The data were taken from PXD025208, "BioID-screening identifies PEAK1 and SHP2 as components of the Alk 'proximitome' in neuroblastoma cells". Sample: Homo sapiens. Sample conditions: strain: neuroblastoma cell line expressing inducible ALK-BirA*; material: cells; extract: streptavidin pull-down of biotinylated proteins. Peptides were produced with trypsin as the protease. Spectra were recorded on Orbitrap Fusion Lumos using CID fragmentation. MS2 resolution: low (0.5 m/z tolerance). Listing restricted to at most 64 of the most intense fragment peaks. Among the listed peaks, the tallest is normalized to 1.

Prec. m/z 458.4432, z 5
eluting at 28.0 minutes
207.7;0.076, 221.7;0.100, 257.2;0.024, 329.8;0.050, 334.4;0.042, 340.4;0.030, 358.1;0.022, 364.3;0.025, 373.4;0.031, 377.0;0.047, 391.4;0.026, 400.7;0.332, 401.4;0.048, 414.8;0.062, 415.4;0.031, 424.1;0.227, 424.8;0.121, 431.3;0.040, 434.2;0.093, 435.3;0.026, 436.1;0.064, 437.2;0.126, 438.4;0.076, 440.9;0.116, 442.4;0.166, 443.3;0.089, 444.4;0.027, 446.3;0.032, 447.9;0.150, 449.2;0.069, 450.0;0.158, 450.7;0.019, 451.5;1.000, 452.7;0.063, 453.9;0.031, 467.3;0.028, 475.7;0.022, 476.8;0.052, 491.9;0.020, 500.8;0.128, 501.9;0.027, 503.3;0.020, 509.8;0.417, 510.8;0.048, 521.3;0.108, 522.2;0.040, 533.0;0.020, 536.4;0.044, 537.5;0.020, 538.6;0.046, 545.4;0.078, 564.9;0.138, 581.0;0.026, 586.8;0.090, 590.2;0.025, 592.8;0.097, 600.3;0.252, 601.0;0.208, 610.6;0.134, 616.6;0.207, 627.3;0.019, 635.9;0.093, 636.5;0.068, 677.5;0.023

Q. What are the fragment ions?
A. 434.2 = y4, 521.3 = y5 +S, 509.8 = y10++, 592.8 = y17+++, 616.6 = y18+++ +A, 442.4 = b1 +(tmtpro)-H, 221.7 = b1++, 564.9 = b7++, 600.3 = b8++ +A, 635.9 = b9++ +A, 500.8 = y10-H2O++, 435.3 = y4 iso1, 522.2 = y5 iso1

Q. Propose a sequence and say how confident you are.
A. (tmtpro)-HAFRPTNAATATSHSTASR
Assignment confidence: probable